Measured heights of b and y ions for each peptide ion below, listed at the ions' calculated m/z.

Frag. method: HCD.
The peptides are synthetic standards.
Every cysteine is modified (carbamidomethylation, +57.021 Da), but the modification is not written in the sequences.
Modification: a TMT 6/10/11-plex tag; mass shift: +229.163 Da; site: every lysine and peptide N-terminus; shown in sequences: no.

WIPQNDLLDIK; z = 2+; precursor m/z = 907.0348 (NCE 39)
376.28 , 270 y1
416.25 , 999 b1
489.36 , 500 y2
529.33 , 509 b2
604.39 , 160 y3
642.87 , 20 y9(2+)
699.41 , 10 y10(2+)
717.47 , 80 y4
754.44 , 20 b4
830.55 , 90 y5
945.58 , 20 y6
983.51 , 40 b6
1059.62 , 40 y7
1284.74 , 140 y9
1324.71 , 20 b9

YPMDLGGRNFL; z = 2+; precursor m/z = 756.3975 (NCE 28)
279.17 , 20 y2
393.23 , 999 b1
490.29 , 10 b2
560.28 , 160 y10(2+)
617.32 , 80 b9(2+)
621.33 , 40 b3
663.36 , 50 y6
736.35 , 739 b4
776.44 , 719 y7
849.44 , 60 b5
891.47 , 20 y8
906.46 , 20 b6
963.48 , 20 b7
1022.51 , 20 y9
1119.56 , 480 y10

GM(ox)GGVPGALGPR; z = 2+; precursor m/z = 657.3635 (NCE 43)
175.12 , 423 y1
272.17 , 154 y2
287.19 , 346 b1
329.19 , 192 y3
442.28 , 154 y4
513.31 , 77 y5
548.27 , 38 b4
570.34 , 77 y6
647.34 , 230 b5
667.39 , 692 y7
766.46 , 115 y8
801.41 , 38 b7
823.48 , 307 y9
872.45 , 77 b8
880.50 , 999 y10

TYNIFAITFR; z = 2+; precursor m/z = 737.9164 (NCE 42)
175.12 , 699 y1
322.19 , 140 y2
331.22 , 400 b1
423.24 , 120 y3
494.28 , 240 b2
536.32 , 80 y4
607.36 , 140 y5
608.32 , 999 b3
721.41 , 829 b4
754.42 , 190 y6
867.51 , 120 y7
868.48 , 519 b5
939.51 , 430 b6
981.55 , 110 y8
1052.60 , 60 b7
1144.61 , 150 y9
1153.65 , 10 b8

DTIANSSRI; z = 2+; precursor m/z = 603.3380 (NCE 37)
132.10 , 80 y1
288.20 , 70 y2
345.20 , 729 b1
375.24 , 110 y3
446.24 , 400 b2
462.27 , 130 y4
537.79 , 999 b8(2+)
559.33 , 749 b3
630.37 , 779 b4
647.35 , 380 y6
744.41 , 529 b5
831.44 , 320 b6
861.48 , 699 y8
918.47 , 270 b7

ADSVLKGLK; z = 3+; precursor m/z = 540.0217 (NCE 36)
301.21 , 210 b1
376.28 , 420 y1
416.23 , 759 b2
452.32 , 220 y4(2+)
489.36 , 110 y2
503.27 , 170 b3
508.87 , 260 y5(2+)
536.84 , 340 b6(2+)
546.38 , 509 y3
558.40 , 130 y6(2+)
565.35 , 180 b7(2+)
601.92 , 999 y7(2+)
602.33 , 170 b4
621.89 , 220 b8(2+)
659.43 , 360 y8(2+)
715.42 , 180 b5
903.64 , 80 y4
1016.72 , 40 y5
1072.68 , 20 b6
1129.70 , 10 b7

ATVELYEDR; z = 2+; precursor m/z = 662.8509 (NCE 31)
175.12 , 999 y1
290.15 , 699 y2
301.21 , 210 b1
402.26 , 160 b2
419.19 , 40 y3
501.32 , 150 b3
582.25 , 50 y4
630.37 , 699 b4
695.34 , 310 y5
743.45 , 519 b5
824.38 , 130 y6
906.51 , 280 b6
923.45 , 100 y7
1024.49 , 300 y8
1035.56 , 559 b7
1150.58 , 719 b8

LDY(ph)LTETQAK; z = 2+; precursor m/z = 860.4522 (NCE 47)
343.25 , 270 b1
376.28 , 360 y1
403.23 , 20 y5(2+)
447.31 , 190 y2
458.28 , 999 b2
575.37 , 90 y3
676.42 , 110 y4
701.31 , 220 b3
805.46 , 20 y5
814.39 , 70 b4
906.51 , 30 y6
915.44 , 10 b5
1044.49 , 20 b6

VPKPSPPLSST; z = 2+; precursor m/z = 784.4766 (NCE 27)
329.24 , 739 b1
426.29 , 10 b2
484.32 , 140 b5(2+)
504.27 , 30 y5
532.85 , 30 b6(2+)
581.37 , 20 b7(2+)
601.32 , 460 y6
620.36 , 210 y10(2+)
637.92 , 500 b8(2+)
681.43 , 440 b9(2+)
724.95 , 410 b10(2+)
783.55 , 230 b3
785.40 , 200 y8
967.63 , 260 b5
1142.66 , 30 y9
1239.71 , 999 y10
1274.82 , 20 b8

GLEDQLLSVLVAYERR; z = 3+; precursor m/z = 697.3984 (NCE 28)
166.11 , 759 y2(2+)
175.12 , 629 y1
331.22 , 999 y2
347.69 , 90 y5(2+)
453.76 , 60 y7(2+)
529.32 , 90 b3
546.81 , 130 y9(2+)
623.33 , 100 y4
644.35 , 420 b4
694.36 , 200 y5
723.92 , 839 y12(2+)
781.44 , 120 y13(2+)
793.43 , 140 y6
885.49 , 170 b6
906.52 , 60 y7
958.54 , 529 b15(2+)
998.57 , 60 b7
1184.67 , 80 b9

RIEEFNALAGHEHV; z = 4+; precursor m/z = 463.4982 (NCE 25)
118.09 , 30 y1
255.15 , 30 y2
261.13 , 30 y4(2+)
289.64 , 70 y5(2+)
314.70 , 10 b3(2+)
325.16 , 110 y6(2+)
379.22 , 20 b4(2+)
381.70 , 20 y7(2+)
384.19 , 30 y3
452.76 , 80 b5(2+)
509.78 , 410 b6(2+)
521.25 , 40 y4
532.95 , 20 b12(3+)
545.30 , 999 b7(2+)
578.27 , 150 y5
578.64 , 140 b13(3+)
601.84 , 210 b8(2+)
637.36 , 40 b9(2+)
649.31 , 320 y6
665.87 , 40 b10(2+)
762.39 , 30 y7
798.92 , 30 b12(2+)

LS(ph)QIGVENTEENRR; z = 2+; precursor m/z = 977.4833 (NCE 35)
175.12 , 979 y1
331.22 , 60 y2
343.25 , 450 b1
445.26 , 120 y3
510.25 , 20 b2
574.31 , 70 y4
722.86 , 30 y12(2+)
751.40 , 40 b4
804.40 , 30 y6
907.49 , 999 b6
918.44 , 80 y7
1047.48 , 60 y8
1203.57 , 60 y10
1444.71 , 30 y12

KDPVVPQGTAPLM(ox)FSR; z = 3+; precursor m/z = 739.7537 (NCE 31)
175.12 , 20 y1
351.73 , 999 b2(2+)
383.70 , 30 y6(2+)
400.26 , 30 b3(2+)
409.22 , 10 y3
449.79 , 490 b4(2+)
499.33 , 979 b5(2+)
547.85 , 30 b6(2+)
587.43 , 30 b1
610.81 , 310 y11(2+)
611.88 , 70 b7(2+)
640.39 , 40 b8(2+)
660.34 , 40 y12(2+)
669.34 , 10 y5
690.92 , 70 b9(2+)
702.46 , 110 b2
726.43 , 80 b10(2+)
766.39 , 140 y6
831.50 , 20 b12(2+)
837.43 , 60 y7
898.58 , 190 b4
938.48 , 40 y8
995.50 , 200 y9
997.64 , 450 b5
1123.56 , 70 y10
1220.61 , 500 y11
1319.68 , 40 y12
1515.80 , 160 y14

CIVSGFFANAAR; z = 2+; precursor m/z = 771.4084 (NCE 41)
175.12 , 599 y1
246.16 , 70 y2
317.19 , 90 y3
390.20 , 999 b1
431.24 , 60 y4
502.27 , 100 y5
503.28 , 460 b2
602.35 , 300 b3
649.34 , 80 y6
689.39 , 160 b4
746.41 , 490 b5
796.41 , 40 y7
853.43 , 120 y8
893.48 , 500 b6
940.46 , 250 y9
1039.53 , 230 y10
1040.54 , 210 b7
1111.58 , 70 b8
1152.62 , 150 y11
1225.62 , 40 b9
1296.66 , 30 b10